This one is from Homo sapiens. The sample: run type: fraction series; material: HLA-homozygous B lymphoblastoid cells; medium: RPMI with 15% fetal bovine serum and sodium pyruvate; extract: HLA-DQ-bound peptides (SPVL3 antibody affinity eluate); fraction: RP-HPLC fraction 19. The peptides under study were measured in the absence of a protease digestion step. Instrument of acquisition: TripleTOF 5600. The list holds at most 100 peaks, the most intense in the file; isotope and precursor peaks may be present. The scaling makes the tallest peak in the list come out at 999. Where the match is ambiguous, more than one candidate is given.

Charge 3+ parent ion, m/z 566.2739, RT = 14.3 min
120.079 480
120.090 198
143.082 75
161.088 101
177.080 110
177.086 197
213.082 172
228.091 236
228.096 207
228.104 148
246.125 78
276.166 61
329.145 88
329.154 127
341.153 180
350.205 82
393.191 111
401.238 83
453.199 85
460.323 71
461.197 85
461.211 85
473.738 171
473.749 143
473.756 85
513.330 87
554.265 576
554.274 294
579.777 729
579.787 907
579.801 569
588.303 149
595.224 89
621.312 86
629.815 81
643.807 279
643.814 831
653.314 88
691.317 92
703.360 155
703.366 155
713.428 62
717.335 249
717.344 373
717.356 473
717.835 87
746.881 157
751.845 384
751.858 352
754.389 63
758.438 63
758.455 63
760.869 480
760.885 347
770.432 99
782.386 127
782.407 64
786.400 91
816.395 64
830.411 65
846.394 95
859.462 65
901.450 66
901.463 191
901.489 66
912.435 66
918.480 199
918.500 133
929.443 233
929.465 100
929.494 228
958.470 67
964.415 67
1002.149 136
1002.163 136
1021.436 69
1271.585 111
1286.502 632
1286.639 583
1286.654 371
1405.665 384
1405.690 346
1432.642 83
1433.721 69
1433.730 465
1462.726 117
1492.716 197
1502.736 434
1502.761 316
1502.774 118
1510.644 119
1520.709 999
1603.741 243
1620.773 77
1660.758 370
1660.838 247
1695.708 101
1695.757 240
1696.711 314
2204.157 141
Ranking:
1. GRDLNRSFPDQFSTG (confidence 0.90)
Bond coverage: 6 of 14
Measured neutral mass: 1695.800 Da
Ion assignments: 1520.709 is b13; 579.787 is b10++; 643.814 is b11++; 1286.639 is b11; 120.079 is imm F; 760.869 is b13++; 1502.736 is b13-H2O; 717.344 is b12++; 751.858 is b13-H2O++; 1603.741 is b14-H2O; 177.086 is y2; 1492.716 is a13; 473.749 is b8++; 329.154 is b3; 782.386 is b7-NH3; 929.465 is b8-NH3